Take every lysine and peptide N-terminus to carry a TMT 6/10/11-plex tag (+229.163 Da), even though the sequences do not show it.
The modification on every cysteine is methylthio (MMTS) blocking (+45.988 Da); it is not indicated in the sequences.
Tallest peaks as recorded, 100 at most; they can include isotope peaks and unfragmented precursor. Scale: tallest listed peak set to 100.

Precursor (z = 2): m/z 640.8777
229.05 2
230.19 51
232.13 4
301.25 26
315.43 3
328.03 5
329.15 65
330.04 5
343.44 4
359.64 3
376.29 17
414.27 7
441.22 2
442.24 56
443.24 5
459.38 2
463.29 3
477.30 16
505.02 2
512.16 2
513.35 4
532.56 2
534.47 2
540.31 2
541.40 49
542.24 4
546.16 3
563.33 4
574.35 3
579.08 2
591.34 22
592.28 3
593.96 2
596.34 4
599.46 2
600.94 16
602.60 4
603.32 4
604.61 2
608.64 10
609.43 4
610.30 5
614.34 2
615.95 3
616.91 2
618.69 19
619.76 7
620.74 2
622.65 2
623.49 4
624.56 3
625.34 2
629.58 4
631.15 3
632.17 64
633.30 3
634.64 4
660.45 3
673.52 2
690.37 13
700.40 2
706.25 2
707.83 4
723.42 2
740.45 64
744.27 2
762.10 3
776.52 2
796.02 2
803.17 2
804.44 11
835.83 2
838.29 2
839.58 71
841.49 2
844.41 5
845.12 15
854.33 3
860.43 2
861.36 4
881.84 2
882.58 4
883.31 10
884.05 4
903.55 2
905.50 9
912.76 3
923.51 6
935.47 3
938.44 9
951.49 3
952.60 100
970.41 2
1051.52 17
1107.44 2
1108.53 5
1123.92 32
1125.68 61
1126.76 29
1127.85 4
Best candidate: VIVCNTK [99%]
Modified residues: only the fixed ones
Theoretical neutral mass: 1279.7398 Da
Precursor mass error: +0.8 ppm
Matched intensity: 57%
Backbone bonds with an ion: 6 of 6
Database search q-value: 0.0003
Protein: Galectin-3 (LGALS3, P17931)
Organism: Homo sapiens
Measured neutral mass: 1279.741 Da
Fragment matches: 301.25: a1, 329.15: b1, 376.29: y1, 414.27: a2, 442.24: b2, 443.24: b2 M+1, 477.30: y2, 513.35: a3, 541.40: b3, 542.24: b3 M+1, 574.35: y3-NH3, 591.34: y3, 592.28: y3 M+1, 632.17: parent-H2O++, 690.37: b4, 723.42: y4-NH3, 740.45: y4, 804.44: b5, 839.58: y5, 905.50: b6, 935.47: y6-NH3, 952.60: y6

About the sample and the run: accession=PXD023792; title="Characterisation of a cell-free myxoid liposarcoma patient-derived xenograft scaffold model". Taxon: Homo sapiens. Experimental condition: material: decellularised tumour scaffold; clinical group: myxoid liposarcoma. The digestion used trypsin. Mass spectrometer: Orbitrap Fusion. Fragmentation method: CID. The fragment scans are low resolution (about ±0.5 m/z).